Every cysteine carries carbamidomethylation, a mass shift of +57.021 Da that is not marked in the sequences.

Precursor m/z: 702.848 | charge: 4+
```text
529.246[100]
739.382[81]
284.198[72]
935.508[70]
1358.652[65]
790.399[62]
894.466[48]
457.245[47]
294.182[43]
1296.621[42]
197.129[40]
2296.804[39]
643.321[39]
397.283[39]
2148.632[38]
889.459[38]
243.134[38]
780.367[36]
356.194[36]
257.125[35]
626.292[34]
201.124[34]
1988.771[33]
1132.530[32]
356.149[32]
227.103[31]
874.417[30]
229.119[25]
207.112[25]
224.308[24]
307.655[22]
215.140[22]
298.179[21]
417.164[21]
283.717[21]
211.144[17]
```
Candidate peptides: {"SPLACPLPVVGQACPEENVFWYFK": "secure, 99%"}
PTMs: only the fixed ones
Elemental formula: C131H190N30O35S2
Calculated mass: 2807.3451 Da
Backbone bonds with an ion: 12 of 23
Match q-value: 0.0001
Measured neutral mass: 2807.363 Da
Peaks accounted for:
```text
529.246[100] <b5>
739.382[81] <b7>
284.198[72] <none>
935.508[70] <b9>
1358.652[65] <y10>
790.399[62] <y5>
894.466[48] <none>
457.245[47] <y3>
294.182[43] <y2>
1296.621[42] <none>
197.129[40] <int. PV>
2296.804[39] <none>
643.321[39] <y4>
397.283[39] <none>
2148.632[38] <none>
889.459[38] <y6>
243.134[38] <none>
780.367[36] <none>
356.194[36] <int. VGQA>
257.125[35] <int. GQA>
626.292[34] <b6>
201.124[34] <none>
1988.771[33] <none>
1132.530[32] <y8>
356.149[32] <none>
227.103[31] <int. PE>
874.417[30] <none>
229.119[25] <none>
207.112[25] <none>
224.308[24] <none>
307.655[22] <none>
215.140[22] <none>
298.179[21] <b3>
417.164[21] <none>
283.717[21] <none>
211.144[17] <int. PL>
```

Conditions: Enzyme: trypsin. Fragmentation by HCD.